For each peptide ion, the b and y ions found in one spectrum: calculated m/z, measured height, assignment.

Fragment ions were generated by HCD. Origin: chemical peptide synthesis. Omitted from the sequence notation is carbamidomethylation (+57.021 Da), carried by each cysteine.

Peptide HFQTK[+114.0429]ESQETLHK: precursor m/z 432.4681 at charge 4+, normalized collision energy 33
147.113	37	y1
249.655	16	y4(2+)
284.172	88	y2
285.135	100	b2
397.256	38	y3
405.211	9	y9(3+)
413.193	26	b3
421.722	13	y7(2+)
443.214	9	b6(2+)
486.243	15	y8(2+)
498.303	78	y4
514.241	48	b4
627.346	53	y5
755.405	10	y6
842.437	23	y7
971.479	14	y8

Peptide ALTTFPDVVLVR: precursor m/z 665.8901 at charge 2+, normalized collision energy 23
175.119	2	y1
185.128	9	b2
274.187	1	y2
286.176	9	b3
387.224	3	b4
387.271	2	y3
399.248	4	y7(2+)
472.782	10	y8(2+)
486.340	2	y4
534.292	14	b5
573.830	19	y10(2+)
585.408	2	y5
630.372	1	y11(2+)
700.435	2	y6
797.488	100	y7
944.556	20	y8
1045.604	14	y9
1146.652	11	y10

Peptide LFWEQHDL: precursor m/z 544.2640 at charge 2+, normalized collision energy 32
132.102	4	y1
247.129	4	y2
261.160	21	b2
384.188	71	y3
414.188	6	y6(2+)
447.239	2	b3
487.722	4	y7(2+)
512.246	19	y4
576.282	1	b4
641.289	39	y5
827.368	100	y6
974.437	29	y7

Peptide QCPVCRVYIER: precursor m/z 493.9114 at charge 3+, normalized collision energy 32
175.119	11	y1
289.096	4	b2
417.246	3	y3
418.243	3	y6(2+)
498.258	13	y7(2+)
547.792	11	y8(2+)
580.309	4	y4
596.319	100	y9(2+)
676.334	6	y10(2+)
679.377	2	y5

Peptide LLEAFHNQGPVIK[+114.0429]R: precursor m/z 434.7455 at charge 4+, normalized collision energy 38
175.119	49	y1
227.175	25	b2
356.218	8	b3
363.735	6	y5(2+)
413.216	2	b7(2+)
417.257	69	y2
427.255	2	b4
477.246	1	b8(2+)
530.341	100	y3
581.826	8	y9(2+)
629.409	45	y4
726.462	47	y5
755.400	3	y12(2+)
783.484	24	y6
825.425	1	b7
911.542	18	y7
1010.505	5	b9
1025.585	19	y8
1162.644	2	y9

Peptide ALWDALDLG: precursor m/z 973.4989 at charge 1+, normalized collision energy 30
185.128	48	b2
189.123	10	y2
486.235	97	b4
557.272	100	b5
670.356	38	b6
785.383	44	b7
898.467	8	b8

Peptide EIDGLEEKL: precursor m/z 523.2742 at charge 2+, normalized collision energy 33
132.102	14	y1
243.134	68	b2
260.197	38	y2
358.161	9	b3
389.239	26	y3
415.182	23	b4
518.282	19	y4
528.266	3	b5
631.366	6	y5
657.309	2	b6
688.388	33	y6
803.415	100	y7
914.447	20	b8

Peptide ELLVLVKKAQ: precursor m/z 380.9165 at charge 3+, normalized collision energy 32
147.076	16	y1
218.114	7	y2
237.655	1	y4(2+)
243.134	3	b2
287.190	15	y5(2+)
343.732	69	y6(2+)
346.208	51	y3
393.266	47	y7(2+)
449.808	21	y8(2+)
474.303	100	y4
506.350	1	y9(2+)
573.372	80	y5
686.456	58	y6
785.524	6	y7

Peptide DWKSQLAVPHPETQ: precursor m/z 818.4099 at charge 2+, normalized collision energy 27
147.076	5	y1
248.124	13	y2
302.114	16	b2
430.208	8	b3
474.219	63	y4
517.241	11	b4
611.278	8	y5
645.299	11	b5
667.857	37	y12(2+)
694.852	11	b12(2+)
708.331	100	y6
745.375	11	b13(2+)
758.383	18	b6
760.896	34	y13(2+)
807.400	34	y7
829.420	16	b7
878.437	32	y8
928.489	34	b8
991.521	16	y9
1119.579	8	y10
1162.600	16	b10
1206.611	32	y11

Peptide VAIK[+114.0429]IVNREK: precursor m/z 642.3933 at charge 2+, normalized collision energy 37
147.113	17	y1
171.113	27	b2
284.197	5	b3
432.257	9	y3
500.799	26	y7(2+)
526.335	5	b4
546.299	27	y4
557.341	18	y8(2+)
592.859	12	y9(2+)
645.368	67	y5
758.452	100	y6
1000.590	67	y7
1113.674	24	y8
1184.711	8	y9